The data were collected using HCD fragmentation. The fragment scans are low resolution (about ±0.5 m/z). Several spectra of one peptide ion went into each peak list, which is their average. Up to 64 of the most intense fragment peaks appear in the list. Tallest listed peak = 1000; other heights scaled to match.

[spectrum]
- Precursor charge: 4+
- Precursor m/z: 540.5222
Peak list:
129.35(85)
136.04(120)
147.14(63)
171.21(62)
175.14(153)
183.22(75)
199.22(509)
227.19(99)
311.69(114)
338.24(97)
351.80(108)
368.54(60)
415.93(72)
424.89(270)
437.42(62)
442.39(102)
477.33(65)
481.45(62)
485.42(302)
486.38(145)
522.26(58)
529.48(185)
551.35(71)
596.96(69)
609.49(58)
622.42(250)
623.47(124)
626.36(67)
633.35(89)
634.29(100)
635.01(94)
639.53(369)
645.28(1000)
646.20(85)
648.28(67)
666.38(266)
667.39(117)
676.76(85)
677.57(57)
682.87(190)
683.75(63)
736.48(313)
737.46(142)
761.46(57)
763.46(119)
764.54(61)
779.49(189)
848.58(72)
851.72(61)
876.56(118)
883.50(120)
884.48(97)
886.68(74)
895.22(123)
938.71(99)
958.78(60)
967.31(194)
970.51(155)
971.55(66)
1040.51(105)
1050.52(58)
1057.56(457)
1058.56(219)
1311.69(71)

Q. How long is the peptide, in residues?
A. 18 residues in total.

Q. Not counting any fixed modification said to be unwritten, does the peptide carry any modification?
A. None to report.

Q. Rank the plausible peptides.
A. LLGSSYRDPISSFNHFYR, confident

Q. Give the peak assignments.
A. 175.14 y1, 338.24 y2, 485.42 y3, 622.42 y4, 311.69 y4 2+, 736.48 y5, 883.50 y6, 442.39 y6 2+, 970.51 y7, 1057.56 y8, 529.48 y8 2+, 634.29 y10 2+, 851.72 y13 2+, 895.22 y14 2+, 938.71 y15 2+, 967.31 y16 2+, 645.28 y16 3+, 227.19 b2, 1040.51 y8-NH3, 199.22 a2, 682.87 y11-H2O 2+ or y17 3+, 136.04 Y immonium, 623.47 y4 13C, 737.46 y5 13C, 1058.56 y8 13C